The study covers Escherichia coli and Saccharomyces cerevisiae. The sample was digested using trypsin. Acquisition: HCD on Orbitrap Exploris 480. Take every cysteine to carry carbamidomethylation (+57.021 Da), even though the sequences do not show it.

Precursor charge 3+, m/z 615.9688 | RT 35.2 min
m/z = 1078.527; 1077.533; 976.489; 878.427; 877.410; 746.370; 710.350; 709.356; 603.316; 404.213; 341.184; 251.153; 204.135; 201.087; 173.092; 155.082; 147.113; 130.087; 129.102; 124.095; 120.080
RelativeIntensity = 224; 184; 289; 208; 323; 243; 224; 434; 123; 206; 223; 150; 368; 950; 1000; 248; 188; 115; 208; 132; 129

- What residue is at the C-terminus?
  Lysine, K.

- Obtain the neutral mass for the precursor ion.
  1844.885 Da, which is the difference m/z − 1.00728 multiplied by 3.

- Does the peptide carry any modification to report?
  No modifications to list.

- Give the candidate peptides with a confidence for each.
  AELDPDKTVMDNLAEGK (prob. 99%)

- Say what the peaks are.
  129.102 (y(1)-H2O) | 130.087 (y(1)-NH3) | 147.113 (y(1)) | 173.092 (a(2)) | 201.087 (b(2)) | 204.135 (y(2)) | 341.184 (internal PDK) | 404.213 (y(4)) | 603.316 (y(11)^2) | 709.356 (y(13)^2) | 746.370 (y(7)) | 877.410 (y(8)) | 976.489 (y(9)) | 1077.533 (y(10)) | 1078.527 (y(10) M+1)

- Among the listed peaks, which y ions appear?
  y1, y2, y4, y7, y8, y9, y10, y11 and y13.

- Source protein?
  ATP-binding protein Uup (uup, P43672, Escherichia coli), residues 392 to 408.